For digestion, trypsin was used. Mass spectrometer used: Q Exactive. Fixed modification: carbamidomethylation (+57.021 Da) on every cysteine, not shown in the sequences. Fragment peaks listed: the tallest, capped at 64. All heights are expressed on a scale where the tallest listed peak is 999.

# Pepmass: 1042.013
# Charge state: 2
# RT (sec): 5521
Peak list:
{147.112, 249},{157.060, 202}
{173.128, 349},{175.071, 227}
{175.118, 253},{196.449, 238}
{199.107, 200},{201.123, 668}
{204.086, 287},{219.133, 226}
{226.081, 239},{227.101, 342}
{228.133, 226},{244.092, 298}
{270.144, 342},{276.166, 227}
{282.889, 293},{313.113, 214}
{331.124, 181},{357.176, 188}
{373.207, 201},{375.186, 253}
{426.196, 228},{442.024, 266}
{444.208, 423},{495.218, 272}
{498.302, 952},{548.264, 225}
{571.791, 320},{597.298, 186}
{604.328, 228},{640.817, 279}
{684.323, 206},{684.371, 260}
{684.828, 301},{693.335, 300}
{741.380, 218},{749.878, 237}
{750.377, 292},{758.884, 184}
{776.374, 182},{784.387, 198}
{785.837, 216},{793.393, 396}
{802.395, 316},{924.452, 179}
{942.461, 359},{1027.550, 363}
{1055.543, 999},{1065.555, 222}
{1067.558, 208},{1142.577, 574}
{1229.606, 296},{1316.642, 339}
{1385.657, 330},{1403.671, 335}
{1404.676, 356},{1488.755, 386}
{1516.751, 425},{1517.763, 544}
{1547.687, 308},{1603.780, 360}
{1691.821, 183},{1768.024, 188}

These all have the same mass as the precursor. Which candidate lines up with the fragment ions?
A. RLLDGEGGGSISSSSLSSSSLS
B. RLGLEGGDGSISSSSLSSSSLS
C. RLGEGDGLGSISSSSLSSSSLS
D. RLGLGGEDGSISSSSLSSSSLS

Answer: A

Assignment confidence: confident
Annotated peaks: {"219.133": "y2+", "498.302": "b4+", "684.371": "b6+", "741.380": "b7+", "942.461": "b10+", "1055.543": "b11+", "1142.577": "b12+", "571.791": "b12++", "1229.606": "b13+", "1316.642": "b14+", "1403.671": "b15+", "1516.751": "b16+", "758.884": "b16++", "1603.780": "b17+", "802.395": "b17++", "201.123": "y2-H2O+", "375.186": "y4-H2O+", "924.452": "b10-H2O+", "1385.657": "b15-H2O+", "693.335": "b15-H2O++", "749.878": "b16-H2O++", "793.393": "b17-H2O++", "1027.550": "a11+", "1488.755": "a16+", "157.060": "int SS-H2O", "175.071": "int SS", "226.081": "int GEG-H2O", "244.092": "int GEG", "750.377": "b16-H2O++ 13C", "1404.676": "b15+ 13C", "1517.763": "b16+ 13C"}